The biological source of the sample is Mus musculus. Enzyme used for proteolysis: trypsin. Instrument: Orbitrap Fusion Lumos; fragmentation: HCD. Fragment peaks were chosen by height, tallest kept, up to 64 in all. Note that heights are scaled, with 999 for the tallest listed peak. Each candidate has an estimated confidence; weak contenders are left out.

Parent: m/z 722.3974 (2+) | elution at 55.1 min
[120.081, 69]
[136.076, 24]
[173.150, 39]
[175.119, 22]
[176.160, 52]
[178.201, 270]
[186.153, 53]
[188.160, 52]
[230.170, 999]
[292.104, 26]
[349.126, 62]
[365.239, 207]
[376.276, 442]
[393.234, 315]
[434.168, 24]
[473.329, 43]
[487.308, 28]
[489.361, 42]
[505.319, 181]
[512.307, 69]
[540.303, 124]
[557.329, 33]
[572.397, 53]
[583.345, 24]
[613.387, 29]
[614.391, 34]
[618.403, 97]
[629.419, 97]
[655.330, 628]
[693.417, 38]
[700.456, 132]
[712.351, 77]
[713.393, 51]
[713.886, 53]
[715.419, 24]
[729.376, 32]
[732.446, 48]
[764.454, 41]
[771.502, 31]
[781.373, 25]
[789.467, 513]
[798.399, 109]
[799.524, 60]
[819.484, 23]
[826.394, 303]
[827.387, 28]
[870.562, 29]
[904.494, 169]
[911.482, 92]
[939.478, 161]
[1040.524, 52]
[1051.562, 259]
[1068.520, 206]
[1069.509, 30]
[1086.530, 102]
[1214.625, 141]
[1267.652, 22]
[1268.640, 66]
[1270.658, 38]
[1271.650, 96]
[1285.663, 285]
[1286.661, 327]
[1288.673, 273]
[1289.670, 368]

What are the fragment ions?
376.276 is y1 | 505.319 is y2 | 618.403 is y3 | 732.446 is y4 | 789.467 is y5 | 904.494 is y6 | 1051.562 is y7 | 393.234 is b1 | 540.303 is b2 | 655.330 is b3 | 712.351 is b4 | 826.394 is b5 | 939.478 is b6 | 1068.520 is b7 | 487.308 is y2-H2O | 715.419 is y4-NH3 | 365.239 is a1 | 512.307 is a2 | 798.399 is a5 | 911.482 is a6 | 1040.524 is a7 | 713.393 is parent-H2O²⁺ | 713.886 is parent-NH3²⁺ | 434.168 is int(FDGN) | 120.081 is immonium F | 136.076 is immonium Y | 230.170 is cleaved tag

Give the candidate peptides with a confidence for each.
(tmt)-YFDGNLEK(tmt)
Chance of being right: 99%

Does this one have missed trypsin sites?
None present.

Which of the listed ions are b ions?
b1, b2, b3, b4, b5, b6 and b7.

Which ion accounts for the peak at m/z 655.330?
The peak at m/z 655.330 is b3: the first 3 residues (YFD), charge 1+.